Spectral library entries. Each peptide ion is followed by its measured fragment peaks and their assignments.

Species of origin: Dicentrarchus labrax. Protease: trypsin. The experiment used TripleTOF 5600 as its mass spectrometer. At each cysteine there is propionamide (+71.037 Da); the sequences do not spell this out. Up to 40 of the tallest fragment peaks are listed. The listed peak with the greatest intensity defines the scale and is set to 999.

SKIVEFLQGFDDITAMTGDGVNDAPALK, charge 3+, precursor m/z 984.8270
169.103 67
282.191 60
329.223 61 b3
428.289 651 b4
499.320 244 y5
557.331 89 b5
614.356 117 y6
676.308 117
704.389 122 b6
728.389 486 y7
759.374 85
797.405 128 b14++
817.481 207 b7
823.943 82
827.463 135 y8
832.921 123 b15++
884.485 464 y9
945.540 204 b8
948.971 112 b17++
977.488 67 b18++
978.824 98 p-H2O+++
999.516 421 y10
1002.562 69 b9
1056.531 999 y11
1063.512 73 b20++
1139.571 63 y12-H2O
1149.624 82 b10
1157.579 883 y12
1263.092 106 b24++
1264.643 66 b11
1270.602 95 y13-H2O
1288.620 461 y13
1341.636 63 y14-H2O
1359.654 279 y14
1379.674 238 b12
1442.704 72 y15-H2O
1460.722 220 y15
1492.778 177 b13
1575.812 66 b14-H2O
2951.556 140
Certainty: near certain, 99%

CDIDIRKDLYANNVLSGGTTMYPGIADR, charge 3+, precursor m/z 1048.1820
104.018 29
175.122 34 y1
290.083 82 b2
361.179 57 y3
399.208 34
518.195 97 b4
611.304 35 y6-NH3
628.339 275 y6
631.291 46
689.369 29
791.411 139 y7
795.404 29
895.474 34
909.459 82 b15++
922.439 127 y8
944.464 34 b16-NH3++
952.963 46 b16++
953.489 40
1023.490 140 y9
1030.490 98 b8
1042.522 56 p-NH3+++
1088.570 34
1124.511 52
1143.595 46 b9
1176.595 40
1181.560 127 y11
1238.593 374 y12
1258.076 46 b22++
1302.681 47
1306.647 46 b10
1325.611 666 y13
1377.713 40
1415.759 47
1438.700 552 y14
1491.706 40 b12
1605.761 69 b13
1676.875 40
1687.823 66 b14-NH3
1704.831 146 b14
3142.526 999 p
Certainty: near certain, 99%